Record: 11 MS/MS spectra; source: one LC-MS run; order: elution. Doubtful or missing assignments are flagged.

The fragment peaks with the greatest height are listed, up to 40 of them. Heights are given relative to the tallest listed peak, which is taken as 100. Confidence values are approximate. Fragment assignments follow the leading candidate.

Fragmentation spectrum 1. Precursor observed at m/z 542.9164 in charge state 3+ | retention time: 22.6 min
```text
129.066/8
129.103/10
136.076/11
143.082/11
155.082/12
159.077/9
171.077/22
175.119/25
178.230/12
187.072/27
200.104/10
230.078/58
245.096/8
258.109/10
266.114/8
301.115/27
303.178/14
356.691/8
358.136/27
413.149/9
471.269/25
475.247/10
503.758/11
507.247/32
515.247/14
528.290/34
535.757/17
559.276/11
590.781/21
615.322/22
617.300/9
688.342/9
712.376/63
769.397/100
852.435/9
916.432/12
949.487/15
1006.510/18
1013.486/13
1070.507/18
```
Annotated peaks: 175.119 is y1, 303.178 is y3, 471.269 is y5, 528.290 is y6, 615.322 is y7, 712.376 is y8, 356.691 is y8^2, 769.397 is y9, 916.432 is y10, 1013.486 is y11, 507.247 is y11^2, 1070.507 is y12, 535.757 is y12^2, 230.078 is b2, 301.115 is b3, 358.136 is b4, 852.435 is y10-64, 949.487 is y11-64, 475.247 is y11-64^2, 1006.510 is y12-64, 503.758 is y12-64^2, 590.781 is y13-18^2, 129.066 is internal AG, 155.082 is internal GP, 200.104 is internal AQ, 245.096 is internal PM[Oxidation], 258.109 is internal EAG
Hits:
- [Carbamyl]-GEAGAQGPM[Oxidation]GPSGPAGAR | 0.65
- [Carbamyl]-GEAGAQGP[Oxidation]MGPSGPAGAR | 0.10

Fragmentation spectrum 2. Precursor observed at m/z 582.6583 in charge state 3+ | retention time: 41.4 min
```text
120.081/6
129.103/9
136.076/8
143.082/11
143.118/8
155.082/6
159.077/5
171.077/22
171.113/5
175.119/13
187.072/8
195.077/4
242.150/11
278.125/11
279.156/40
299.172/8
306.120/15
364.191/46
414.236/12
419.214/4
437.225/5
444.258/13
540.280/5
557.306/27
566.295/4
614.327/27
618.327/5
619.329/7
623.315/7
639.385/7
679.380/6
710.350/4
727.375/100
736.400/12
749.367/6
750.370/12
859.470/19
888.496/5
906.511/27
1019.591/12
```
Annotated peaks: 175.119 is y1, 444.258 is y4, 557.306 is y5, 279.156 is y5^2, 614.327 is y6, 727.375 is y7, 364.191 is y7^2, 171.113 is b2, 639.385 is b7, 906.511 is b10, 1019.591 is b11, 540.280 is y5-17, 710.350 is y7-17, 888.496 is b10-18, 143.118 is a2, 143.082 is internal GP[Oxidation]-28, 155.082 is internal GP, 171.077 is internal GP[Oxidation], 242.150 is internal P[Oxidation]K, 299.172 is internal GP[Oxidation]K, 566.295 is internal P[Oxidation]KGPP[Oxidation]G
Hits:
- GLLGP[Oxidation]KGPP[Oxidation]GIP[Oxidation]GP[Oxidation]P[Oxidation]GVR | 0.35

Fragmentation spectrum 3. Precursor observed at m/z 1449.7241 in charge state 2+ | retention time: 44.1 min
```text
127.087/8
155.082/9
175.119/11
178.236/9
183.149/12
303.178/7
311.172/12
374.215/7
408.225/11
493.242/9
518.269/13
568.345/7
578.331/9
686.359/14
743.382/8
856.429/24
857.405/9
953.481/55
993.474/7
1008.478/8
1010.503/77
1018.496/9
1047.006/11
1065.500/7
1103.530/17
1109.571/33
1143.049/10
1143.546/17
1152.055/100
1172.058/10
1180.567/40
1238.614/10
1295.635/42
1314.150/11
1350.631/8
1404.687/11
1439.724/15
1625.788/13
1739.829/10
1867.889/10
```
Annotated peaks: -
Hits: unassigned

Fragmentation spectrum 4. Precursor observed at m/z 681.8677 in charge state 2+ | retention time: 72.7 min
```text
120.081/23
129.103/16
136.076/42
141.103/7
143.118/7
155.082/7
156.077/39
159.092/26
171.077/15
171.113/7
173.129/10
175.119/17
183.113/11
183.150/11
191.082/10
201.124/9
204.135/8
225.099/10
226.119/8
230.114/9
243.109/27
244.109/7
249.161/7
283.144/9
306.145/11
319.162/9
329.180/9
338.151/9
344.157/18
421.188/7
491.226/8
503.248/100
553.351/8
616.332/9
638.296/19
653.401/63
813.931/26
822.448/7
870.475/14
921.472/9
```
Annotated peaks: 319.162 is y2, 503.248 is y4, 616.332 is y5, 921.472 is y8, 201.124 is b2, 329.180 is b4, 129.103 is y1-18, 183.113 is b2-18, 173.129 is a2, 230.114 is internal TAG, 306.145 is internal SFA, 120.081 is Imm-F
Hits:
- VTAGISFAIPSD[Carbamidomethyl]K | 0.70

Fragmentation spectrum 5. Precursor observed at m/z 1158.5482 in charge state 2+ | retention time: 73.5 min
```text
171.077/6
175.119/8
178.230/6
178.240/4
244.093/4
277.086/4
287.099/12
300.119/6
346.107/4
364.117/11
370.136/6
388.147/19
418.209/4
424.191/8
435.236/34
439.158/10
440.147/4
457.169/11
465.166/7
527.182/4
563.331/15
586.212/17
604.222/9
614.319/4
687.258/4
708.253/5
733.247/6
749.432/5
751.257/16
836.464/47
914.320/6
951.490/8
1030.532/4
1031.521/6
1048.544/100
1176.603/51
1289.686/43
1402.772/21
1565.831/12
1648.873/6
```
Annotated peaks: 175.119 is y1, 435.236 is y3, 563.331 is y4, 749.432 is y6, 836.464 is y7, 951.490 is y8, 1048.544 is y9, 1176.603 is y10, 1289.686 is y11, 1402.772 is y12, 1565.831 is y13, 287.099 is b3, 388.147 is b4, 604.222 is b6, 751.257 is b7, 914.320 is b8, 418.209 is y3-17, 1030.532 is y9-18, 1031.521 is y9-17, 1648.873 is y14-64, 370.136 is b4-18, 457.169 is b5-18, 586.212 is b6-18, 687.258 is b7-64, 733.247 is b7-18, 277.086 is internal EM[Oxidation], 300.119 is internal PDS, 346.107 is internal SEM[Oxidation]-18, 364.117 is internal SEM[Oxidation], 424.191 is internal M[Oxidation]YL, 440.147 is internal EM[Oxidation]Y, 465.166 is internal TSEM[Oxidation], 527.182 is internal SEM[Oxidation]Y, 614.319 is internal PDSSVK
Hits:
- [Carbamyl]-GGETSEM[Oxidation]YLIQPDSSVKPYR | 0.90

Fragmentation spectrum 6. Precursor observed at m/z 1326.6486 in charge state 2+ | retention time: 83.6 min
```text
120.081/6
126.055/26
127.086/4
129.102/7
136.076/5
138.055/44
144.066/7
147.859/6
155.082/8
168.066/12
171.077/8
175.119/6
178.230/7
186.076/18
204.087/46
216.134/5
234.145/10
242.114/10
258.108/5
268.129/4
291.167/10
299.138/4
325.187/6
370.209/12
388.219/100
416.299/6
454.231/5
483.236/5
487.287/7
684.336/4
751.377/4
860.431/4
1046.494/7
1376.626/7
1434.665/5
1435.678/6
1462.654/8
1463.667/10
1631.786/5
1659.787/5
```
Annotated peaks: 234.145 is y2, 291.167 is y3, 388.219 is y4, 487.287 is y5, 483.236 is b3, 860.431 is b6, 1046.494 is b8, 1462.654 is b13, 129.102 is y1-18, 216.134 is y2-18, 370.209 is y4-18, 299.138 is a2, 1434.665 is a13, 242.114 is internal PGS, 325.187 is internal PVQ, 454.231 is internal PVQE, 120.081 is Imm-F, 136.076 is Imm-Y, 1435.678 is a13 M+1, 1463.667 is b13 M+1
Hits:
- YYRITYGETGGNSPVQEFTVPGSK selected as M+2 | 0.85

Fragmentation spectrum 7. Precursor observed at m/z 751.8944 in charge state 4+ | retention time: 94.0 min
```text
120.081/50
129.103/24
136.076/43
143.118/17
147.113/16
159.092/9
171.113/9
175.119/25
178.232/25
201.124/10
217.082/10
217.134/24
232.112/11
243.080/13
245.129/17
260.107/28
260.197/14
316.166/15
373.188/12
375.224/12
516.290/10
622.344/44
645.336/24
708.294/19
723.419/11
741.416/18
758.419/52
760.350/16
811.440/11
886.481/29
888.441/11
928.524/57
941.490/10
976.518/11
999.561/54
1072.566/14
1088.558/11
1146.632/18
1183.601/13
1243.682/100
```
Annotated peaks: 147.113 is y1, 760.350 is y7, 888.441 is y8, 1072.566 is y10, 645.336 is b5, 758.419 is b6, 886.481 is b7, 129.103 is y1-18, 723.419 is internal PLRN[Deamidated]LQ, 136.076 is Imm-Y
Hits:
- YPLRN[Deamidated]LQPASEYTVSLVAIKGN[Deamidated]QESPK | 0.60
- YPLRN[Deamidated]LQPASEYTVSLVAIKGNQ[Deamidated]ESPK | 0.25

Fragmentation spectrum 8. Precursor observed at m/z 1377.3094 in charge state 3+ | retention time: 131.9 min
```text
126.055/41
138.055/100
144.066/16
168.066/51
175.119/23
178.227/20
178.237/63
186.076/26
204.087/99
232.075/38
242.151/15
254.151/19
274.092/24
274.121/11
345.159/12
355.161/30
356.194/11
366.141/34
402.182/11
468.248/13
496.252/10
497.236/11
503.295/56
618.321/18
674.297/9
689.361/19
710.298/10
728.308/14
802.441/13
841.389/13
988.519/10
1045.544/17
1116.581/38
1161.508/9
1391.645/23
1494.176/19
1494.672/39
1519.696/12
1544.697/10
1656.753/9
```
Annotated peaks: 175.119 is y1, 503.295 is y4, 618.321 is y5, 689.361 is y6, 802.441 is y7, 988.519 is y8, 1045.544 is y9, 1116.581 is y10, 1391.645 is y12, 1519.696 is y13, 1656.753 is y14, 1494.176 is y26^2, 1544.697 is y27^2, 232.075 is b2, 345.159 is b3, 674.297 is b6, 1161.508 is y20-17^2, 728.308 is b7-17, 841.389 is b8-17, 356.194 is internal LQN, 402.182 is internal C[Carbamidomethyl]LQ, 1494.672 is y26^2 M+1
Hits:
- AC[Carbamidomethyl]LQNSAIIATPE[Dehydrated]QLQAAYEDGFHQC[Carbamidomethyl]DAGWLADQTVR | 0.15
- AC[Carbamidomethyl]LQNSAIIATPEQLQAAYE[Dehydrated]DGFHQC[Carbamidomethyl]DAGWLADQTVR | 0.15

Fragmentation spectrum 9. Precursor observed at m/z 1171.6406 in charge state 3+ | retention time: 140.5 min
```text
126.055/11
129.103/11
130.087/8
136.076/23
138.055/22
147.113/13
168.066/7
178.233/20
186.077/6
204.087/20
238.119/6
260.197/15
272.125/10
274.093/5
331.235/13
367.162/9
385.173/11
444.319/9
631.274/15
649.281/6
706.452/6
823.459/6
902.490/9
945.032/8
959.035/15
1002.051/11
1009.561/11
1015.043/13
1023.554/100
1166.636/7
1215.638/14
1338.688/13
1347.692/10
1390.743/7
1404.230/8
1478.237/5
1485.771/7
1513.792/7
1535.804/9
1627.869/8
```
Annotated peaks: -
Hits: no peptide assigned

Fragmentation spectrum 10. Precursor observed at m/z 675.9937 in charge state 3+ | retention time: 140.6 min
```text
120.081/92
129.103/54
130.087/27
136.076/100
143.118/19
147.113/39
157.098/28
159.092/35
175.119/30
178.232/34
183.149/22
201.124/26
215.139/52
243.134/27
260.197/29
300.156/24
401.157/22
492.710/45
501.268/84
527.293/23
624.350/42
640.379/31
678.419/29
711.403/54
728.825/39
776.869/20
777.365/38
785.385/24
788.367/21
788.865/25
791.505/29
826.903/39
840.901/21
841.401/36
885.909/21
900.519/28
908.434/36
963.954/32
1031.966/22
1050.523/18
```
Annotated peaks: 147.113 is y1, 260.197 is y2, 885.909 is y14^2, 963.954 is y16^2, 157.098 is b2, 130.087 is y1-17, 129.103 is a2, 120.081 is Imm-F, 136.076 is Imm-Y
Hits:
- VGVVQFSNDVFPEFYLK with a calcium ion in place of two protons (+37.947 Da) (unlocalised) | 0.40

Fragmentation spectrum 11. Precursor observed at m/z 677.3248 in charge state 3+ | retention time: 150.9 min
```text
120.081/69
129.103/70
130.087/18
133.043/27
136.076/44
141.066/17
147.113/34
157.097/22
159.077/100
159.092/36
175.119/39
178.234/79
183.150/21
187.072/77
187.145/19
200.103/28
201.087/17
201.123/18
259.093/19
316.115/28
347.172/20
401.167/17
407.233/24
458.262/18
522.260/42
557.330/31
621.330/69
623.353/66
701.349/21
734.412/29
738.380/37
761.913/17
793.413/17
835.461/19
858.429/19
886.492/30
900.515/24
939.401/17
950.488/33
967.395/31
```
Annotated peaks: -
Hits: unknown

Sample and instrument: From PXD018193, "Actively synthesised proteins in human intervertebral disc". Species of origin: Homo sapiens. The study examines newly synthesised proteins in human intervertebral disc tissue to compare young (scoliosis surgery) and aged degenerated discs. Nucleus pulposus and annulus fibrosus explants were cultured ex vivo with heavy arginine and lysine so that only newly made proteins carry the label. Sample conditions: material: nucleus pulposus; treatment: ex vivo explant culture with heavy arginine and lysine in hypoxia (1% oxygen); time: 7 days; medium: arginine- and lysine-free alpha-MEM with 10% dialysed FBS, Arg6 and Lys4. Protease used: trypsin. Fragmentation was carried out by HCD, with Orbitrap Fusion Lumos as the instrument.